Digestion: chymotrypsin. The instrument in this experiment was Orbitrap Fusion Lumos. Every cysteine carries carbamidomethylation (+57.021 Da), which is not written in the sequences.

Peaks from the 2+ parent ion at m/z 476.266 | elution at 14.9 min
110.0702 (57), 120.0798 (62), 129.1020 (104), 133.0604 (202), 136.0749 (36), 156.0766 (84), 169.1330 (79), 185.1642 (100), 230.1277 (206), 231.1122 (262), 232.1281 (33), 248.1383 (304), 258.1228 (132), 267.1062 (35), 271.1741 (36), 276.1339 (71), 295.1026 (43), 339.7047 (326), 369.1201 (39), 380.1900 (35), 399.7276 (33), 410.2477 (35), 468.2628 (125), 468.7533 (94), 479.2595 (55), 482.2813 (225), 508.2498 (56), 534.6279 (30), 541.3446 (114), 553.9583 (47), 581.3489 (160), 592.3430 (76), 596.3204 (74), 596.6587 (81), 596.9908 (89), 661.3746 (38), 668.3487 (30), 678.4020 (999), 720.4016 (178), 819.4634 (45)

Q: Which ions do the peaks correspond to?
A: y(1) (133.0604); y(2) (232.1281); b(4) (479.2595); b(5) (592.3430); b(6) (720.4016); b(7) (819.4634); a(2) (185.1642); Imm-H (110.0702)

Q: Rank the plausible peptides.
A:
1. VIEHIQVN (prob. 98%)

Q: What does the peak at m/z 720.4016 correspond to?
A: m/z 720.4016 is identified as b(6), representing the first 6 residues (VIEHIQ), charge 1+.

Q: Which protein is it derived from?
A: Large ribosomal subunit protein uL22 (RPL17, P18621), residues 113 to 120.

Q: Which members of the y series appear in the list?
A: y1 and y2.

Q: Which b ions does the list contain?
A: b4, b5, b6 and b7.